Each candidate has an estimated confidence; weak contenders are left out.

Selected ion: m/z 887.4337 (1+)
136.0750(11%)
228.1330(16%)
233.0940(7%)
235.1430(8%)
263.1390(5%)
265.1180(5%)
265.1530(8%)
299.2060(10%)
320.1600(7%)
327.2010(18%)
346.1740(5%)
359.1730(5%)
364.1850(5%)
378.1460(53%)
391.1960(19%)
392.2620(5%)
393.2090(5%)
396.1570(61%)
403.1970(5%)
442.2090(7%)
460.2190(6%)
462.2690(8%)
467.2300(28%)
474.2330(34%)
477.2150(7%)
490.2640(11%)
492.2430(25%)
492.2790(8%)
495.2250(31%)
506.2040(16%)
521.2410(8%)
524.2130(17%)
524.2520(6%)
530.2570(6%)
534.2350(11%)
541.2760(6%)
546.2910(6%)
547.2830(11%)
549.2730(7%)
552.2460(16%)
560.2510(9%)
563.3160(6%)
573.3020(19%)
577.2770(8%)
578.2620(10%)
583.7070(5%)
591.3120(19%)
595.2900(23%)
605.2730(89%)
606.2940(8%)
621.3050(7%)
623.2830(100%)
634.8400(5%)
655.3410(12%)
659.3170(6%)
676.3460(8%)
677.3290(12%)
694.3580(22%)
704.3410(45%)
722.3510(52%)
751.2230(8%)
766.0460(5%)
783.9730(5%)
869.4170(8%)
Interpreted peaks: y2 +VF at 265.1530, y4 +GA at 393.2090, y5 +V at 492.2790, y6 +Y at 655.3410, b2 +MT at 233.0940, b3 +Y at 396.1570, b4 +V at 495.2250, b5 +G at 552.2460, b6 +A at 623.2830, b7 +V at 722.3510, b4-H2O at 477.2150, b5-H2O at 534.2350, b6-H2O at 605.2730, b7-H2O at 704.3410, a4 at 467.2300, a5 at 524.2520, a6 at 595.2900, a7 at 694.3580, p-H2O at 869.4170, VGA internal at 228.1330, YV-CO internal at 235.1430, YV internal at 263.1390, TY internal at 265.1180, YVG internal at 320.1600, VGAV internal at 327.2010, TYV-H2O internal at 346.1740, TYV internal at 364.1850, YVGA internal at 391.1960, Y immonium at 136.0750
Proposed peptide: MTYVGAVF
Probability correct: 0.99
Modifications: none
Chemical formula: C42H62N8O11S
Calculated monoisotopic mass: 886.4259 Da
Backbone bonds with an ion: 6 of 7
Precursor neutral mass: 886.426 Da
Residues whose order the peaks leave open: M1-T2

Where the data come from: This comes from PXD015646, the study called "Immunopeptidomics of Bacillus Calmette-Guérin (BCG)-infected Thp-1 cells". Sample conditions: organism: Homo sapiens infected with Mycobacterium bovis BCG; strain: THP-1; material: macrophage-like cells (PMA-differentiated); treatment: infection with BCG-GFP; extract: HLA class I-bound peptides (W6/32 immunoprecipitation); fraction: pooled odd HPLC fractions. No protease was added before measurement. Acquisition instrument: Orbitrap Fusion Lumos.